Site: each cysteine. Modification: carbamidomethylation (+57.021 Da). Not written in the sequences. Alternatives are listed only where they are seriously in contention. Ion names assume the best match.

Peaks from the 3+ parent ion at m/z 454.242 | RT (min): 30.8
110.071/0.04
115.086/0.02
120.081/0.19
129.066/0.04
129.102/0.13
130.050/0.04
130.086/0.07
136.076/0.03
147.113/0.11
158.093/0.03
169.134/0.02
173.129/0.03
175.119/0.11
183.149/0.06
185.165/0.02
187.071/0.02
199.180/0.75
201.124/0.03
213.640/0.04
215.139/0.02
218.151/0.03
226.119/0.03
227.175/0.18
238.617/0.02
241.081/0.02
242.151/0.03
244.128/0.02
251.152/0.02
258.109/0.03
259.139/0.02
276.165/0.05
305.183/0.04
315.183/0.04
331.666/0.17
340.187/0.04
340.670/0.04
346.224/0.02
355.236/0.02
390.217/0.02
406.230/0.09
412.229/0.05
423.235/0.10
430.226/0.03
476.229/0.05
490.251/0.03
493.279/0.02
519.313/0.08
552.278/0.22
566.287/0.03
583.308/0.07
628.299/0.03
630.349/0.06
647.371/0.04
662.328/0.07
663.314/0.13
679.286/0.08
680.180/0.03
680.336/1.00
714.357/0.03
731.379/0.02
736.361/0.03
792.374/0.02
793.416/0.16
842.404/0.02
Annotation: 147.11: y1, 218.15: y2, 305.18: y3, 406.23: y4, 519.31: y5, 647.37: y6, 244.13: b2, 583.31: b5, 714.36: b6, 842.40: b7, 129.10: y1-H2O, 130.09: y1-NH3, 201.12: y2-NH3, 251.15: y5-H2O²⁺, 630.35: y6-NH3, 315.18: y6-H2O²⁺, 226.12: b2-H2O, 566.29: b5-NH3
Proposed peptides: {"DKPIEMQLTSAK": "99%"}
Elemental formula: C58H101N15O20S; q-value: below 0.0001; Measured neutral mass: 1359.704 Da

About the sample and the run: The study covers Homo sapiens and Mus musculus. Recorded for this sample: strain: C57BL/6; material: cerebellum; genotype: wild type; extract: whole tissue lysate (8 M urea); method: Orbitrap Exploris 480. Proteins were subjected to digestion with trypsin. Acquired with HCD fragmentation.